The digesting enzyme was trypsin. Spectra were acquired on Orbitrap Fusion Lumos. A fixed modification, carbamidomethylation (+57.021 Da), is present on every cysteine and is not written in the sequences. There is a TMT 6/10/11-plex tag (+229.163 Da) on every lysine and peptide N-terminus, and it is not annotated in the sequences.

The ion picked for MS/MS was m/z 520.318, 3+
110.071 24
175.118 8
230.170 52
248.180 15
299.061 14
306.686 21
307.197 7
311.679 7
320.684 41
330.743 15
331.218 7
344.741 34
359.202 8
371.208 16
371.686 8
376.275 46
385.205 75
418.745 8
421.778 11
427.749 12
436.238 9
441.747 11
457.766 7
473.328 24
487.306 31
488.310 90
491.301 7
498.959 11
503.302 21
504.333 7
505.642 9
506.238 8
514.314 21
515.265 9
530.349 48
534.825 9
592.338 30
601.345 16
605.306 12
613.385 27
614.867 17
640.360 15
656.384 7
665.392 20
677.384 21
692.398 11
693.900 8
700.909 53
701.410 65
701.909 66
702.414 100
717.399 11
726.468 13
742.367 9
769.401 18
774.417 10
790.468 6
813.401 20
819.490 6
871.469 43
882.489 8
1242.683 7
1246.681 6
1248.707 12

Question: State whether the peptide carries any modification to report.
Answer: None to report.

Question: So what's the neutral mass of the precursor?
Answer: Taking the proton mass 1.00728 off the m/z and then multiplying by 3 gives 1557.932 Da.

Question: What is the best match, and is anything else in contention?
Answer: TKPGPEDK
Match confidence: firm

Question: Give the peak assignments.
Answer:
230.170	whole tag
331.218	b1
344.741	b2^2+
359.202	y4^2+
376.275	y1
421.778	b4^2+
436.238	y6^2+
491.301	y2
514.314	precursor-H2O^3+
534.825	b6^2+
592.338	b7^2+
614.867	y7^2+
717.399	y4
774.417	y5
871.469	y6

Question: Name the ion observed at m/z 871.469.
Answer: The peak at m/z 871.469 is the ion y6, which here means the last 6 residues (PGPEDK), charge 1+.

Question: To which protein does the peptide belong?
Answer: Folate receptor-like domain-containing protein (FOLR1, A0ABI8A8Z9), residues 45 to 52.